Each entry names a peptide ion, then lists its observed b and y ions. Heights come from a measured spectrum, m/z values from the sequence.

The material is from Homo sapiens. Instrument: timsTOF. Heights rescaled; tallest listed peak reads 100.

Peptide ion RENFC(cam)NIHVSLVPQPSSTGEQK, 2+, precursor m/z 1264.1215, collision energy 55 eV
<peaks>
461.235 ... 68 "y4"
562.283 ... 100 "y5"
833.400 ... 12 "y8"
934.420 ... 94 "b7"
1058.511 ... 39 "y10"
1170.547 ... 13 "b9"
1357.696 ... 11 "y13"
1456.764 ... 40 "y14"
</peaks>

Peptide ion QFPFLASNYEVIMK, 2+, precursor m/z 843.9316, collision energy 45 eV
<peaks>
278.153 ... 86 "y2"
373.187 ... 55 "b3"
391.237 ... 72 "y3"
633.340 ... 40 "b5"
704.377 ... 58 "b6"
791.409 ... 50 "b7"
905.452 ... 48 "b8"
983.487 ... 100 "y8"
1054.524 ... 61 "y9"
1068.515 ... 57 "b9"
1167.608 ... 62 "y10"
1411.729 ... 39 "y12"
</peaks>

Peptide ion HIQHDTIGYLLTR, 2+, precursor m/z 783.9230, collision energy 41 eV
<peaks>
251.150 ... 100 "b2"
665.398 ... 65 "y5"
835.504 ... 56 "y7"
936.551 ... 68 "y8"
1051.578 ... 59 "y9"
1188.637 ... 22 "y10"
1316.696 ... 47 "y11"
</peaks>

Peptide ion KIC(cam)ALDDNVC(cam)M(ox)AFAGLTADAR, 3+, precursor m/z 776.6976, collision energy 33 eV
<peaks>
246.156 ... 60 "y2"
361.183 ... 52 "y3"
387.709 ... 52 "y8++"
402.217 ... 10 "b3"
432.220 ... 42 "y4"
496.762 ... 85 "y10++"
515.255 ... 67 "b9++"
533.268 ... 39 "y5"
586.338 ... 51 "b5"
646.352 ... 48 "y6"
650.295 ... 71 "y12++"
668.788 ... 79 "b11++"
701.365 ... 74 "b6"
703.373 ... 100 "y7"
704.307 ... 34 "b12++"
774.410 ... 68 "y8"
921.479 ... 47 "y9"
930.435 ... 40 "b8"
963.938 ... 40 "y18++"
992.516 ... 54 "y10"
1029.503 ... 51 "b9"
</peaks>

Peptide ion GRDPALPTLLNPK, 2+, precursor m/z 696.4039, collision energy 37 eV
<peaks>
244.166 ... 52 "y2"
329.157 ... 52 "b3"
358.208 ... 72 "y3"
426.210 ... 59 "b4"
471.293 ... 38 "y4"
497.247 ... 84 "b5"
584.377 ... 58 "y5"
610.331 ... 63 "b6"
685.424 ... 64 "y6"
782.477 ... 100 "y7"
808.431 ... 91 "b8"
921.515 ... 73 "b9"
1034.599 ... 52 "b10"
1148.642 ... 91 "b11"
</peaks>

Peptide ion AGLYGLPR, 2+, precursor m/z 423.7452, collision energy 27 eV
<peaks>
272.172 ... 21 "y2"
385.256 ... 9 "y3"
442.277 ... 49 "y4"
605.341 ... 100 "y5"
672.372 ... 25 "b7"
718.425 ... 30 "y6"
775.446 ... 25 "y7"
</peaks>

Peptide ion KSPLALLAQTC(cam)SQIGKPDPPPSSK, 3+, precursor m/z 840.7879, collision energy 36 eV
<peaks>
418.230 ... 49 "y4"
497.308 ... 62 "b5"
515.282 ... 18 "y5"
610.392 ... 72 "b6"
612.335 ... 100 "y6"
794.513 ... 65 "b8"
799.896 ... 8 "y15++"
824.415 ... 42 "y8"
848.974 ... 63 "b16++"
955.014 ... 49 "b18++"
955.986 ... 78 "y18++"
1009.531 ... 51 "y10"
1048.046 ... 73 "y20++"
1122.615 ... 56 "y11"
</peaks>

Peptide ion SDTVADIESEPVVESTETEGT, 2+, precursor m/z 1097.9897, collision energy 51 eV
<peaks>
304.114 ... 44 "b3"
403.182 ... 63 "b4"
407.177 ... 52 "y4"
474.219 ... 65 "b5"
536.220 ... 67 "y5"
589.246 ... 100 "b6"
702.330 ... 35 "b7"
724.300 ... 30 "y7"
831.373 ... 44 "b8"
853.342 ... 32 "y8"
918.405 ... 46 "b9"
952.411 ... 33 "y9"
1047.448 ... 47 "b10"
1148.532 ... 94 "y11"
1364.606 ... 16 "y13"
</peaks>